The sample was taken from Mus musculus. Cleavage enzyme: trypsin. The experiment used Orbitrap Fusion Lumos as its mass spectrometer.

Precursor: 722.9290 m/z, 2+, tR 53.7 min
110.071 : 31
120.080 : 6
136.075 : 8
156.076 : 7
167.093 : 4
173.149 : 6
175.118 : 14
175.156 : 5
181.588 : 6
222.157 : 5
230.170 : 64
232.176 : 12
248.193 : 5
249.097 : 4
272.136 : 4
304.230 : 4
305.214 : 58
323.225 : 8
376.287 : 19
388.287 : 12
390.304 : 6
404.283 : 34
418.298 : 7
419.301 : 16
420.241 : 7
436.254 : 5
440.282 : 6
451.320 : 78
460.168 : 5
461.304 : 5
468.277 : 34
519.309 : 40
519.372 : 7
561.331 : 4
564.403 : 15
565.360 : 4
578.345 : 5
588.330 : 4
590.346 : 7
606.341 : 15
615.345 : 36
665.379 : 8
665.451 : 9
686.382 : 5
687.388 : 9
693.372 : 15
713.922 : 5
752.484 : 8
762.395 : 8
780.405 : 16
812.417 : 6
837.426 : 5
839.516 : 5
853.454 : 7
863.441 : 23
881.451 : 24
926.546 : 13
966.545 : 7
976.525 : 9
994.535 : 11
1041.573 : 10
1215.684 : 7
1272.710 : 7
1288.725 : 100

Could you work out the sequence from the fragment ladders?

Taking the precursor at m/z 722.9290 with its charge of 2+, we get a neutral mass of 1443.843 Da.

The y ions, taken from the C-terminus, build up from water plus a proton (19.018):
y1 451.320: +432.302 = K(+304.21)
y2 564.403: +113.083 = L/I
y3 665.451: +101.048 = T
y4 752.484: +87.033 = S
y5 839.516: +87.032 = S
y6 926.546: +87.030 = S
y7 1041.573: +115.027 = D
Step from the last y ion to MH+: 403.28 = V with the terminal +304.21

Reading from the N-terminal end, the b series starts at a proton (1.007):
b1 404.283: +403.276 = V with the terminal +304.21
b2 519.309: +115.026 = D
b3 606.341: +87.032 = S
b4 693.372: +87.031 = S
b5 780.405: +87.033 = S
b6 881.451: +101.046 = T
b7 994.535: +113.084 = L/I
From the final b ion to the full peptide (MH+, water subtracted): 432.31 = K(+304.21)

Peptide: [+304.2071]-VDSSSTIK[+304.2071] | calculated mass: 1443.843 Da. Telling L from I takes more than these masses.

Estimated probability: 99%
Explained peaks:
305.214	intact tag
376.287	a1+
404.283	b1+
451.320	y1+
519.309	b2+
564.403	y2+
578.345	a3+
588.330	b3-H2O+
606.341	b3+
665.379	a4+
665.451	y3+
693.372	b4+
713.922	precursor-H2O++
752.484	y4+
762.395	b5-H2O+
780.405	b5+
839.516	y5+
853.454	a6+
863.441	b6-H2O+
881.451	b6+
926.546	y6+
966.545	a7+
976.525	b7-H2O+
994.535	b7+
1041.573	y7+